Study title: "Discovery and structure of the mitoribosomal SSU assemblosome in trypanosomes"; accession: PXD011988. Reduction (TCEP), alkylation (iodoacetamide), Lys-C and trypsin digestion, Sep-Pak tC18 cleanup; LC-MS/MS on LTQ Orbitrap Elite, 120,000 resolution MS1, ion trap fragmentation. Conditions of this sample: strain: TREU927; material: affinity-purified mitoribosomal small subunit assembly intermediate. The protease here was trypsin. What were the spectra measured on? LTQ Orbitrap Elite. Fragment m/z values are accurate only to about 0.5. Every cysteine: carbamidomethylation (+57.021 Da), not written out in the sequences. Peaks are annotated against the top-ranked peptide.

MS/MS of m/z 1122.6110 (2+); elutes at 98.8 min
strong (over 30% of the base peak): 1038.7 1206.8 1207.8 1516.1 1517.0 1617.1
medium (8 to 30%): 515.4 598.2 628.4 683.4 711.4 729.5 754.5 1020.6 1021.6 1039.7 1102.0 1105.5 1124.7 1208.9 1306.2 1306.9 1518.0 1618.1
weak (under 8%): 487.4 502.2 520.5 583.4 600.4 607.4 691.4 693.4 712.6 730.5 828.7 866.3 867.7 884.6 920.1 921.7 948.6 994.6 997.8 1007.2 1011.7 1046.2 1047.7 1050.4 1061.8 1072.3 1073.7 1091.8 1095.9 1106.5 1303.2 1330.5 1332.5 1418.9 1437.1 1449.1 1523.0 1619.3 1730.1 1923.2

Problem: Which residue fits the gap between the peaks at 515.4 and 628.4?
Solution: Peak-to-peak difference 113.0; matches leucine or isoleucine (L/I), residue mass 113.1.

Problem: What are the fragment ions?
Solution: 607.4 is y5, 754.5 is y6 +F, 867.7 is y7 +L, 1206.8 is y10 +PLE, 1418.9 is y12 +LV, 1516.1 is y13 +P, 1617.1 is y14 +T, 1730.1 is y15 +L, 515.4 is b5, 628.4 is b6 +L, 729.5 is b7 +T, 1038.7 is b10 +PLV, 1923.2 is b18, 1091.8 is y9-H2O, 711.4 is b7-H2O, 921.7 is b9-H2O, 1020.6 is b10-H2O, 487.4 is a5, 600.4 is a6, 712.6 is b7-H2O iso1, 730.5 is b7 iso1, 1021.6 is b10-H2O iso1, 1039.7 is b10 iso1, 1207.8 is y10 iso1, 1517.0 is y13 iso1, 1618.1 is y14 iso1

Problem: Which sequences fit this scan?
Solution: LPCSGLTPLVPLELFAVDFR
Probability: 99%
Other possibilities: none found